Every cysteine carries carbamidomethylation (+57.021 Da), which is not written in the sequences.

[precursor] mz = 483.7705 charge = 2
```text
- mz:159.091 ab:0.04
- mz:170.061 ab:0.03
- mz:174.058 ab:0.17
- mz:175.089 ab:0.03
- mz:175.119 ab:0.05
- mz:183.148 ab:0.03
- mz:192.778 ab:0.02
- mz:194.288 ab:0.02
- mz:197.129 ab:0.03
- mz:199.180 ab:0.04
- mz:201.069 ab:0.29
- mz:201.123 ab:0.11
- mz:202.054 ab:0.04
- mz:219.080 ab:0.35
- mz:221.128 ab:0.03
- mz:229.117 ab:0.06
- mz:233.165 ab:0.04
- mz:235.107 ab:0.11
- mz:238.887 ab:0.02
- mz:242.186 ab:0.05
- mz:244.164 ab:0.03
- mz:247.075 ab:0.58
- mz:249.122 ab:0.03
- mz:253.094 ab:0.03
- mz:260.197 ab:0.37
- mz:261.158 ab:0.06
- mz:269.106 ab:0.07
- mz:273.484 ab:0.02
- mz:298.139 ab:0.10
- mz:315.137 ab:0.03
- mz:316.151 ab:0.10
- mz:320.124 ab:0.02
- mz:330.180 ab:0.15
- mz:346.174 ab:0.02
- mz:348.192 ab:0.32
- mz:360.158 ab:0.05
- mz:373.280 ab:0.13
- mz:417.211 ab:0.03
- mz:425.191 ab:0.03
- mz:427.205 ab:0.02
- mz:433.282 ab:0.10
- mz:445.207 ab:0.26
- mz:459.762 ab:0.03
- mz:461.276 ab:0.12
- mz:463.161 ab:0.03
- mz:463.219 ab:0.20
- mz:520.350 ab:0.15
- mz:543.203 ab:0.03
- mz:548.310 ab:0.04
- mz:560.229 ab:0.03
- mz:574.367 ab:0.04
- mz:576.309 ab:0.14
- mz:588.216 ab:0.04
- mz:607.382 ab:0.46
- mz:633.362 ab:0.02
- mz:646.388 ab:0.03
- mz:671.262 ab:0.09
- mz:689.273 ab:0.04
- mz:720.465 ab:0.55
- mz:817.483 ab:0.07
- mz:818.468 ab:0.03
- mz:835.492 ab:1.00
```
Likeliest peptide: (+42.01)-M(+15.99)KEFLIK (0.85); alternatively M(+15.99)K(+42.01)EFLIK (0.05)
Theoretical neutral mass: 965.5256 Da; Matched intensity: 10%; Cleavages seen: 3 of 6; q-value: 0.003; From protein: thioredoxin-dependent peroxiredoxin (bcp, O66763); Organism: Aquifex aeolicus; Observed mass: 965.526 Da
Peak labels, assuming the first: 242.186 [y2-H2O]; 260.197 [y2]; 373.280 [y3]; 520.350 [y4]

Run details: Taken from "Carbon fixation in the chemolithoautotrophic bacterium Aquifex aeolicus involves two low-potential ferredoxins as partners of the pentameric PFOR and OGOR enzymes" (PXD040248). The sample was taken from Aquifex aeolicus. Shotgun proteomic profiling of the chemolithoautotrophic hyperthermophile Aquifex aeolicus grown on hydrogen, thiosulfate and CO2, to check which carbon fixation enzymes (reverse TCA cycle, putative Wood-Ljungdahl-like pathway) are produced. These two runs are duplicate total-protein extracts prepared with the S-Trap method; there is no experimental contrast. Proteins were proteolysed with trypsin. Note that the data were acquired on Q Exactive with HCD fragmentation.